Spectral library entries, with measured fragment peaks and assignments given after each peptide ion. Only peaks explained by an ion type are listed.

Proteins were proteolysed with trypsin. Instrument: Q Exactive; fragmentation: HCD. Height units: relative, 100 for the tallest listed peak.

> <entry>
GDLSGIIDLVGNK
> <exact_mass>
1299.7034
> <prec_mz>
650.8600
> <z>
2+
n	m/e	norm. int.	annotation
1	129.102	18	y1-H2O
2	130.087	6	y1-NH3
3	145.061	6	a2
4	147.113	12	y1
5	173.055	12	b2
6	173.129	9	LS-CO internal
7	201.123	26	LS internal
8	229.117	7	DL internal
9	258.145	22	a3
10	261.156	10	y2
11	286.139	31	b3
12	318.177	52	y3
13	342.203	6	IID internal
14	355.161	15	b4-H2O
15	371.230	7	LSGI internal
16	373.171	21	b4
17	399.222	6	GIID internal
18	412.182	21	b5-H2O
19	417.245	25	y4
20	430.192	18	b5
21	515.283	12	a6
22	525.268	12	b6-H2O
23	530.329	20	y5
24	543.277	14	b6
25	645.357	43	y6
26	758.440	100	y7
27	871.525	21	y8
28	928.545	84	y9
29	997.572	6	y10-H2O
30	1015.577	78	y10
END
Assignment confidence: 99%

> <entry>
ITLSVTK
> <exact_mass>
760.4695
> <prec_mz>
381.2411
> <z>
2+
n	m/e	norm. int.	annotation
1	72.081	23	imm(V)
2	74.061	5	imm(T)
3	84.081	8	imm(K-NH3)
4	86.097	100	imm(L/I)
5	129.102	15	y1-H2O
6	130.086	4	y1-NH3
7	147.113	10	y1
8	173.129	2	LS-CO internal
9	183.113	2	LS-H2O internal
10	187.144	12	a2
11	197.128	3	b2-H2O
12	201.123	3	LS internal
13	215.139	9	b2
14	248.160	7	y2
15	434.261	5	y4
16	547.344	11	y5
17	648.392	12	y6
END
Assignment confidence: 98%

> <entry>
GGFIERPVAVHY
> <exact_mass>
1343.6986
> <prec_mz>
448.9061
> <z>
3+
n	m/e	norm. int.	annotation
1	110.072	59	imm(H)
2	115.050	6	b2
3	120.081	100	imm(F)
4	136.076	5	imm(Y)
5	143.118	5	VA-CO internal
6	171.113	4	VA internal
7	177.102	10	GF-CO internal
8	182.081	2	y1
9	205.097	3	GF internal
10	233.165	12	FI-CO internal
11	237.134	3	VH internal
12	261.159	1	FI internal
13	262.118	8	b3
14	286.151	1	ER internal
15	301.130	4	y2-H2O
16	319.139	20	y2
17	381.224	2	IER-H2O internal
18	399.234	3	IER internal
19	418.207	1	y3
20	421.236	6	y7++
21	476.753	2	y8-H2O++
22	485.759	25	y8++
23	489.241	2	y4
24	542.300	28	y9++
25	615.837	6	y10++
26	685.369	3	y6
END
Assignment confidence: 99%

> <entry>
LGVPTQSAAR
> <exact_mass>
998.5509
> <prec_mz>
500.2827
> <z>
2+
n	m/e	norm. int.	annotation
1	70.066	31	imm(P)
2	72.081	93	imm(V)
3	84.045	2	imm(Q-NH3)
4	86.097	14	imm(L/I)
5	101.071	2	imm(Q)
6	171.112	29	b2
7	175.119	2	y1
8	199.107	11	PT internal
9	270.181	8	b3
10	309.156	2	PTQ-H2O internal
11	317.197	2	y3
12	327.167	2	PTQ internal
13	356.688	2	y7-H2O++
14	365.695	89	y7++
15	404.224	10	y4
16	415.232	2	y8++
17	515.257	2	y5-NH3
18	532.282	17	y5
19	615.321	2	y6-H2O
20	633.331	22	y6
21	712.375	2	y7-H2O
22	730.383	100	y7
23	886.471	6	y9
END
Assignment confidence: 99%